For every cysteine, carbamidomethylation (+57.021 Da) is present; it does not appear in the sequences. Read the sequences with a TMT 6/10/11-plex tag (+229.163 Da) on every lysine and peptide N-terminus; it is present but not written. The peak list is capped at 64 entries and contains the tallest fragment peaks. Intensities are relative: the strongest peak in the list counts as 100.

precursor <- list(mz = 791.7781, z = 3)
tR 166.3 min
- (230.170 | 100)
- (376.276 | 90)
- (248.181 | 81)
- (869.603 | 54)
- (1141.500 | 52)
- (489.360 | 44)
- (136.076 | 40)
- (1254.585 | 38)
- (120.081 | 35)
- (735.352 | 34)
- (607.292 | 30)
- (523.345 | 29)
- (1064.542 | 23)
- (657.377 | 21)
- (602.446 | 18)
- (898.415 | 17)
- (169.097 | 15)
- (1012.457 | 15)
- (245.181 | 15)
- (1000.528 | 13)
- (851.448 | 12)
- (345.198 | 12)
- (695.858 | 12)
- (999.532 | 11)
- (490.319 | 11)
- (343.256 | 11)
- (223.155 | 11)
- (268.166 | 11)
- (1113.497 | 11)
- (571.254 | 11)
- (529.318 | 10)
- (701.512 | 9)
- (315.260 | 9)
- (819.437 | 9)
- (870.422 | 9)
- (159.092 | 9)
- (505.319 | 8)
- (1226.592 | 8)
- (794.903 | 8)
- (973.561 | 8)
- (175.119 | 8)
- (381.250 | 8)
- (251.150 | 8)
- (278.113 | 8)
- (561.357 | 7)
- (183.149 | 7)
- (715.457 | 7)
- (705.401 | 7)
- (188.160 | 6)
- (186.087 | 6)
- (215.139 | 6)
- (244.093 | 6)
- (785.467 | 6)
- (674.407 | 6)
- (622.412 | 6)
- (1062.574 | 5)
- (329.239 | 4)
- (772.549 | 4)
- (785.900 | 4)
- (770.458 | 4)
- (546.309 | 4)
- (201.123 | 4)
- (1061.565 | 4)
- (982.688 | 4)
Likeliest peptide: DFDQYNELHLPAVILK - 99%
Modified residues: only the fixed ones; Theoretical neutral mass: 2372.3146 Da; Precursor mass error: -0.9 ppm; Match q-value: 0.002; Species: Homo sapiens; Observed mass: 2372.312 Da; Specificity: one end was not made by the enzyme; Residues the ladder does not order: F2-D3
Fragment annotation:
376.276  y1 +K
489.360  y2 +L
245.181  y2++
602.446  y3 +I
701.512  y4 +V
772.549  y5 +A
869.603  y6 +P
982.688  y7 +L
345.198  b1 +D
607.292  b3 +FD
735.352  b4 +Q
898.415  b5 +Y
1012.457  b6 +N
1141.500  b7 +E
1254.585  b8 +L
999.532  b15++
870.422  a5
1226.592  a8
169.097  internal PA
223.155  internal LH-CO
244.093  internal DQ
251.150  internal LH
268.166  internal PAV
278.113  internal YN
381.250  internal LPAV
120.081  immonium F
136.076  immonium Y
230.170  whole tag

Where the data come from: The biological material was derived from Homo sapiens. Conditions of this sample: material: lung tissue; clinical group: never-smoker lung adenocarcinoma without EGFR or ALK alteration; extract: tryptic peptides, high-pH reversed-phase fraction, global proteome; fraction: 23. The peptides result from digestion with trypsin. MS/MS on Q Exactive, fragmentation by HCD.